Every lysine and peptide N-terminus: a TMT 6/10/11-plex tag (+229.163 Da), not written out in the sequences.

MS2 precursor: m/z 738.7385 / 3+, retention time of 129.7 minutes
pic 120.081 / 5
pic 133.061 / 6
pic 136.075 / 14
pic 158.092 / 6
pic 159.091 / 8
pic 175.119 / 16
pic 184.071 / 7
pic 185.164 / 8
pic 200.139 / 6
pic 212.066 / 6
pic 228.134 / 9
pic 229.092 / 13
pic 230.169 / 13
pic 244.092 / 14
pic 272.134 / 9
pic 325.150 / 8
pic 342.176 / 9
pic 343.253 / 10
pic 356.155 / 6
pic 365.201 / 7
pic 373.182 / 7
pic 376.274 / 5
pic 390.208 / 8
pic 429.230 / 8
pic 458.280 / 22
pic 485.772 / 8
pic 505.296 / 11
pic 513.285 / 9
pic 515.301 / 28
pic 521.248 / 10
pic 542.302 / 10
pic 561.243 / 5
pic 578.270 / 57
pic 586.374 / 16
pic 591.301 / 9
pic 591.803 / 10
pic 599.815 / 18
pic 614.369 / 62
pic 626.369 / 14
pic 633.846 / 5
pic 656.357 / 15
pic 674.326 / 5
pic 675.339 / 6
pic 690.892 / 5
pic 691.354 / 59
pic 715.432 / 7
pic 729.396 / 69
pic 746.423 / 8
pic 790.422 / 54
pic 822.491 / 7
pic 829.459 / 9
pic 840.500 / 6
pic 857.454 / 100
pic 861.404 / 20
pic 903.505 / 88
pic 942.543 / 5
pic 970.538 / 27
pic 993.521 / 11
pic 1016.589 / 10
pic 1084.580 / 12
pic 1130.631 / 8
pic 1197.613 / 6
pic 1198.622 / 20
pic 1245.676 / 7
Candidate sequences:
1. IDGVDQLNNILVIGMTNR | 0.99
PTMs: only the fixed ones; Chemical formula: C92[13C]4H165N26[15N]O30S; Calculated monoisotopic mass: 2213.2041 Da; Precursor mass error: -4.7 ppm; Intensity explained: 74%; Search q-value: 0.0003; Protein match: Vesicle-fusing ATPase 1 (comt, P46461); Protein positions: 358-375; Species: Drosophila melanogaster; Observed mass: 2213.194 Da
What each peak is:
pic 120.081 / 5 "unknown"
pic 133.061 / 6 "unknown"
pic 136.075 / 14 "unknown"
pic 158.092 / 6 "y1-NH3"
pic 159.091 / 8 "unknown"
pic 175.119 / 16 "y1"
pic 184.071 / 7 "unknown"
pic 185.164 / 8 "unknown"
pic 200.139 / 6 "int. LN-CO"
pic 212.066 / 6 "unknown"
pic 228.134 / 9 "int. LN"
pic 229.092 / 13 "int. NN"
pic 230.169 / 13 "intact tag"
pic 244.092 / 14 "int. DQ"
pic 272.134 / 9 "y2-NH3"
pic 325.150 / 8 "unknown"
pic 342.176 / 9 "int. LNN"
pic 343.253 / 10 "b1"
pic 356.155 / 6 "unknown"
pic 365.201 / 7 "unknown"
pic 373.182 / 7 "y3-NH3"
pic 376.274 / 5 "unknown"
pic 390.208 / 8 "y3"
pic 429.230 / 8 "unknown"
pic 458.280 / 22 "b2"
pic 485.772 / 8 "unknown"
pic 505.296 / 11 "unknown"
pic 513.285 / 9 "unknown"
pic 515.301 / 28 "b3"
pic 521.248 / 10 "y4"
pic 542.302 / 10 "unknown"
pic 561.243 / 5 "y5-NH3"
pic 578.270 / 57 "y5"
pic 586.374 / 16 "a4"
pic 591.301 / 9 "unknown"
pic 591.803 / 10 "unknown"
pic 599.815 / 18 "unknown"
pic 614.369 / 62 "b4"
pic 626.369 / 14 "unknown"
pic 633.846 / 5 "unknown"
pic 656.357 / 15 "unknown"
pic 674.326 / 5 "y6-NH3"
pic 675.339 / 6 "unknown"
pic 690.892 / 5 "unknown"
pic 691.354 / 59 "y6"
pic 715.432 / 7 "unknown"
pic 729.396 / 69 "b5"
pic 746.423 / 8 "unknown"
pic 790.422 / 54 "y7"
pic 822.491 / 7 "unknown"
pic 829.459 / 9 "a6"
pic 840.500 / 6 "unknown"
pic 857.454 / 100 "b6"
pic 861.404 / 20 "unknown"
pic 903.505 / 88 "y8"
pic 942.543 / 5 "a7"
pic 970.538 / 27 "b7"
pic 993.521 / 11 "unknown"
pic 1016.589 / 10 "y9"
pic 1084.580 / 12 "b8"
pic 1130.631 / 8 "y10"
pic 1197.613 / 6 "unknown"
pic 1198.622 / 20 "b9"
pic 1245.676 / 7 "unknown"

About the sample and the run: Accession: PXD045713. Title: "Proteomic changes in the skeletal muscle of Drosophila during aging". Sampled organism(s): Drosophila melanogaster. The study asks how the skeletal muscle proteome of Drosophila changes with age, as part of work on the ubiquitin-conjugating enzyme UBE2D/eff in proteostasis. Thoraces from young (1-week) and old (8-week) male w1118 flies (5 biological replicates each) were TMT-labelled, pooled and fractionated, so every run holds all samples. Recorded for this sample: run type: fraction series; strain: w1118; material: thorax (skeletal muscle), male; mixed conditions: age 1 week and 8 weeks; fraction: 4. Enzyme: trypsin. Instrument = Orbitrap Fusion; fragmentation = HCD.